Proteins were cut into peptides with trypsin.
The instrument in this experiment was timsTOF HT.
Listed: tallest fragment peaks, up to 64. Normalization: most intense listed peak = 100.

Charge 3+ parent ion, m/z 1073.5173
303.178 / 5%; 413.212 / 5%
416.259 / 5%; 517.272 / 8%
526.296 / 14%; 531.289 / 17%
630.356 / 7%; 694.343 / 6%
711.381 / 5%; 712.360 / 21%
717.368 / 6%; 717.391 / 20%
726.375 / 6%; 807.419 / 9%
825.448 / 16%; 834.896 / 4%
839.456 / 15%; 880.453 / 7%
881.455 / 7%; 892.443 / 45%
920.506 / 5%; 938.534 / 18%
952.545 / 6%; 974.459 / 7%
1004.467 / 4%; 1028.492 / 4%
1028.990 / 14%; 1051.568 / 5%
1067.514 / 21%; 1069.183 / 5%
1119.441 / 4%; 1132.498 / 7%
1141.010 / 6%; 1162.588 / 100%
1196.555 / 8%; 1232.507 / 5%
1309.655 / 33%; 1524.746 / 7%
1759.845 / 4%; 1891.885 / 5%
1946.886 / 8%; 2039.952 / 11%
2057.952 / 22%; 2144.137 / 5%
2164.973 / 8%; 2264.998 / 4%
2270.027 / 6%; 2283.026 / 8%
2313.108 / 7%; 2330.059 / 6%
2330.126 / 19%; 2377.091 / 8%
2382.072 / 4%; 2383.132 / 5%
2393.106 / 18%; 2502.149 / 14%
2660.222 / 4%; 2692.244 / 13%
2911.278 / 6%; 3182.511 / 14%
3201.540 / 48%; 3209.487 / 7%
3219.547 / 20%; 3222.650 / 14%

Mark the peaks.
303.178 -> y2 +QR, 416.259 -> y3 +I, 531.289 -> y4 +D, 630.356 -> y5 +V, 717.391 -> y6 +S, 880.453 -> y7 +Y, 1162.588 -> y10 +PAN, 1309.655 -> y11 +F, 1524.746 -> y13 +TN, 834.896 -> y15++ +SG, 1946.886 -> y17 +YD, 1141.010 -> y20++ +NGY, 413.212 -> b4, 526.296 -> b5 +L, 712.360 -> b7 +GE, 825.448 -> b8 +I, 938.534 -> b9 +I, 2502.149 -> b23, 1132.498 -> y20-NH3++, 2377.091 -> y21-NH3, 694.343 -> b7-H2O, 920.506 -> b9-H2O, 1891.885 -> b18-H2O, 2039.952 -> b19-NH3, 1067.514 -> precursor-H2O+++, 881.455 -> y7 13C

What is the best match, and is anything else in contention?
#1 VQNALGEIINGYYDSGTNFPANYSVDIQR (99%)

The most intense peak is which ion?
The signal at m/z 1162.588 is annotated y10: the last 10 residues (PANYSVDIQR), charge 1+.

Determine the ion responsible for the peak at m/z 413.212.
m/z 413.212 is due to b4, that is, the first 4 residues (VQNA), charge 1+.

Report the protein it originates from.
Streptolysin O (D1632_04105, A0A3M7LGB3), residues 147 to 175; number of other genes with the same peptide: 1.